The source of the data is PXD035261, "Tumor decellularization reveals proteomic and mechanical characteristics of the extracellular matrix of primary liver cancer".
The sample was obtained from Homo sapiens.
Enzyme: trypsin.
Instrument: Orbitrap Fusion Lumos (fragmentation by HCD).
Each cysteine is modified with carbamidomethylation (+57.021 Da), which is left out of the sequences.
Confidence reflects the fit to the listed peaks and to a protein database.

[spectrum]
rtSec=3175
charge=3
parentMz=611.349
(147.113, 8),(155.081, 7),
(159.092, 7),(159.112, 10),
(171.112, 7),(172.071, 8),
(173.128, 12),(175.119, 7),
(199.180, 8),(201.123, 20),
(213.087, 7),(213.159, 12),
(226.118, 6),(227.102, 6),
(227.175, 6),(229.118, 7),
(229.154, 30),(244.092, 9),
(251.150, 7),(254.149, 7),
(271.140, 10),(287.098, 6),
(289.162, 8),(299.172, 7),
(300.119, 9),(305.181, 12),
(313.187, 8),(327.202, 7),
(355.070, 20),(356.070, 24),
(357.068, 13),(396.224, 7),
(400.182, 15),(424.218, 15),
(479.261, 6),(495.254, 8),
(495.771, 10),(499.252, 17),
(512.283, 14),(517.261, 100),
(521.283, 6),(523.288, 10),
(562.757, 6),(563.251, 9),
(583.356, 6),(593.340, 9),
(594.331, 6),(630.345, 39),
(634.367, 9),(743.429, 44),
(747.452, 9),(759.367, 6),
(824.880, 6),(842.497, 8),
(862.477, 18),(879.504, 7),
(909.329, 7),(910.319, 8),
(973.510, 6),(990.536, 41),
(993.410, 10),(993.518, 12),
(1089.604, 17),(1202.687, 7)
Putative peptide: NGVIHLIDQVLIPDSAK (confidence 0.99)
Mods: none; Theoretical neutral mass: 1831.0203 Da; Intensity explained: 58%; Backbone bonds with an ion: 12 of 16; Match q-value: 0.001; Source protein: Periostin (POSTN, Q15063); Position in protein: 355-371; Taxon: Homo sapiens
Fragment matches: 147.11 = y(1); 172.07 = b(2); 199.18 = LI-CO internal; 201.12 = y(2)-NH3; 213.09 = PD internal; 213.16 = VI internal; 227.18 = LI internal; 229.12 = ID internal; 244.09 = DQ internal; 251.15 = IH internal; 271.14 = b(3); 300.12 = PDS internal; 305.18 = y(3); 479.26 = HLID internal; 495.77 = b(9)^2; 499.25 = y(5)-H2O; 517.26 = y(5); 521.28 = b(5); 593.34 = b(11)-NH3^2; 630.35 = y(6); 634.37 = b(6); 743.43 = y(7); 747.45 = b(7); 842.50 = y(8); 862.48 = b(8); 973.51 = b(9)-NH3; 990.54 = b(9); 1089.60 = b(10); 1202.69 = b(11)